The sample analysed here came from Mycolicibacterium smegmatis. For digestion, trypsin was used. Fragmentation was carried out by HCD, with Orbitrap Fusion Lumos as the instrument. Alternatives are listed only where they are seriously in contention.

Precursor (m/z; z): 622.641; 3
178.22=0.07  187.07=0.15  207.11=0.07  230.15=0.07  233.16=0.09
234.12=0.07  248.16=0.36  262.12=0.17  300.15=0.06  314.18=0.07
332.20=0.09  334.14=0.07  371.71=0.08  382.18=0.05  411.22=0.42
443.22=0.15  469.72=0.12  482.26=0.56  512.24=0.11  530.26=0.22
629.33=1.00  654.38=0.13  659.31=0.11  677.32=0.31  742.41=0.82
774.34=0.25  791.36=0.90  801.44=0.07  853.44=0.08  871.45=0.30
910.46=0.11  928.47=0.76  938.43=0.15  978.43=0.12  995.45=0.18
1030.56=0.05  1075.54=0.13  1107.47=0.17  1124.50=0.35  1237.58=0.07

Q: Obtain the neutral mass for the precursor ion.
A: Result 1864.901 Da; calc: (m/z − 1.00728) × 3.

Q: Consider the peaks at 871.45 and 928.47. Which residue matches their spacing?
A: The match is glycine (G): gap 57.02, residue mass 57.02.

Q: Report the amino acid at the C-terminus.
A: Lysine, i.e. K.

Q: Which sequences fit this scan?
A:
- KGQESFNFGELFAYTK: secure, 99%

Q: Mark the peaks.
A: int(GE) (187.07), y(2)-H2O (230.15), int(FN-CO) (234.12), y(2) (248.16), int(FN) (262.12), int(GEL) (300.15), b(3) (314.18), int(LFA) (332.20), int(FGE) (334.14), y(6)²⁺ (371.71), int(FAY) (382.18), y(3) (411.22), b(4) (443.22), b(8)²⁺ (469.72), y(4) (482.26), b(5)-H2O (512.24), b(5) (530.26), y(5) (629.33), b(6)-H2O (659.31), b(6) (677.32), y(6) (742.41), b(7)-NH3 (774.34), b(7) (791.36), y(7)-H2O (853.44), y(7) (871.45), y(8)-H2O (910.46), y(8) (928.47), b(8) (938.43), b(9)-NH3 (978.43), b(9) (995.45), y(9) (1075.54), b(10)-NH3 (1107.47), b(10) (1124.50), b(11) (1237.58)

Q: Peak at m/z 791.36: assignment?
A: At m/z 791.36: b(7), corresponding to the first 7 residues (KGQESFN), charge 1+.

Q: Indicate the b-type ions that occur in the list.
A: b3, b4, b5, b6, b7, b8, b9, b10 and b11.

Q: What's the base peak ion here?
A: The ion y(5) accounts for m/z 629.33: the last 5 residues (FAYTK), charge 1+.